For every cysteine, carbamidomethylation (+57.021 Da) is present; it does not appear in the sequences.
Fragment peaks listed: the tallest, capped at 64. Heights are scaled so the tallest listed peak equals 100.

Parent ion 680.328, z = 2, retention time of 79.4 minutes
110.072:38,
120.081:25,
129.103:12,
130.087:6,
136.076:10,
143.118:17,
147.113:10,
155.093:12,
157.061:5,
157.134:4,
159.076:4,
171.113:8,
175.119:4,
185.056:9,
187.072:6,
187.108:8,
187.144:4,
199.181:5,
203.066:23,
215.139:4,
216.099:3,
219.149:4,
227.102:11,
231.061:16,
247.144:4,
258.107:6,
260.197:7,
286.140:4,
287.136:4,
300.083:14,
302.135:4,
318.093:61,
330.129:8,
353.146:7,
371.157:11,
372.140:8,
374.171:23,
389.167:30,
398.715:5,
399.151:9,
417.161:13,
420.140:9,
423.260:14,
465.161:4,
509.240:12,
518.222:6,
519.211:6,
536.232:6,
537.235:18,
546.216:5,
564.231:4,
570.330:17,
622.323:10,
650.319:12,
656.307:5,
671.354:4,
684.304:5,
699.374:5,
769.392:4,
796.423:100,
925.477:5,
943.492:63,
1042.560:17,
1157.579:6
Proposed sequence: SN[+0.9840]DVFPEFYLK
Est. probability: 0.99
Chemical formula: C65H90N12O20
Theoretical neutral mass: 1358.6394 Da
Intensity explained: 71%
Backbone bonds with an ion: 9 of 10
Source protein: Collagen alpha-3(VI) chain (COL6A3, P12111)
Taxon: Homo sapiens
Order taken from the database: S1-N2
Identified fragments: 120.081 immonium F | 129.103 y1-H2O | 130.087 y1-NH3 | 136.076 immonium Y | 147.113 y1 | 185.056 b2-H2O | 203.066 b2 | 219.149 int. VF-CO | 227.102 int. PE | 231.061 int. N[+0.9840]D | 247.144 int. VF | 260.197 y2 | 300.083 b3-H2O | 318.093 b3 | 330.129 int. N[+0.9840]DV | 374.171 int. FPE | 389.167 a4 | 398.715 y6^2+ | 399.151 b4-H2O | 417.161 b4 | 423.260 y3 | 536.232 a5 | 537.235 int. PEFY | 546.216 b5-H2O | 564.231 b5 | 570.330 y4 | 650.319 int. PEFYL | 699.374 y5 | 796.423 y6 | 925.477 y7-H2O | 943.492 y7 | 1042.560 y8 | 1157.579 y9

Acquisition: The sample was prepared from Homo sapiens. The sample: material: lung tissue; clinical group: adjacent non-malignant lung tissue; method: nanoLC-MS/MS, Q Exactive Plus, data-dependent, label-free. Precursor fragmentation: HCD.